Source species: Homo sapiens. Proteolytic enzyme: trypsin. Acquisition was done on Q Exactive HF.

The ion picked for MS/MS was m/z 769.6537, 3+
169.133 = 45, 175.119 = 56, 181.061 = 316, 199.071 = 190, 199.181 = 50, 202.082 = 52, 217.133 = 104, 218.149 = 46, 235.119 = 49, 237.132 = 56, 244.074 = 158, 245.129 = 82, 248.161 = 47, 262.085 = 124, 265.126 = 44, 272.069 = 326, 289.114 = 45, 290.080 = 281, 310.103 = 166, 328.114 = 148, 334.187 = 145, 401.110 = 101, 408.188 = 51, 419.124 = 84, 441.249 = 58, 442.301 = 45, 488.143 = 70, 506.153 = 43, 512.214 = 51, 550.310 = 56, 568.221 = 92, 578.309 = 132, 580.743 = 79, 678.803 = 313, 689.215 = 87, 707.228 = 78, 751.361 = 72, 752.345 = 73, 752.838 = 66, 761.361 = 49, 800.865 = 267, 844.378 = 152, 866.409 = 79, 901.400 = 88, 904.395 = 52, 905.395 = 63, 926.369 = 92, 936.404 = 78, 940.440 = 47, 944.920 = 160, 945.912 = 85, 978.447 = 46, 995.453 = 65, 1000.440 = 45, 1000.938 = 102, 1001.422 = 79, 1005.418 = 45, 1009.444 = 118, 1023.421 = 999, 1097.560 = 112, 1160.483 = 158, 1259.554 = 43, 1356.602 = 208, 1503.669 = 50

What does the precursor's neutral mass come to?
With 1.00728 as the proton mass, (m/z − 1.00728) × 3 = 2305.939 Da.

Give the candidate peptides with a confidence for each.
(+42.01)-SC(+57.02)ESNSPFPVHPGTAEC(+57.02)C(+57.02)TK
Probability: 0.85

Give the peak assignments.
int SN at 202.082, int PF-CO at 217.133, int HP at 235.119, int VH at 237.132, int PF at 245.129, y2+ at 248.161, a2+ at 262.085, b2-H2O+ at 272.069, int SNS at 289.114, b2+ at 290.080, int PVH at 334.187, b3-H2O+ at 401.110, y3+ at 408.188, b3+ at 419.124, int PFPV at 441.249, b4-H2O+ at 488.143, b4+ at 506.153, y9++ at 512.214, y4+ at 568.221, int PFPVH at 578.309, y10++ at 580.743, y12++ at 678.803, b6-H2O+ at 689.215, b6+ at 707.228, y13++ at 752.345, y14++ at 800.865, y15++ at 844.378, y16++ at 901.400, y8+ at 926.369, y17-NH3++ at 936.404, y17++ at 944.920, y18-H2O++ at 1000.440, y18-NH3++ at 1000.938, y9-H2O+ at 1005.418, y18++ at 1009.444, y9+ at 1023.421, y10+ at 1160.483, y11+ at 1259.554, y12+ at 1356.602, y13+ at 1503.669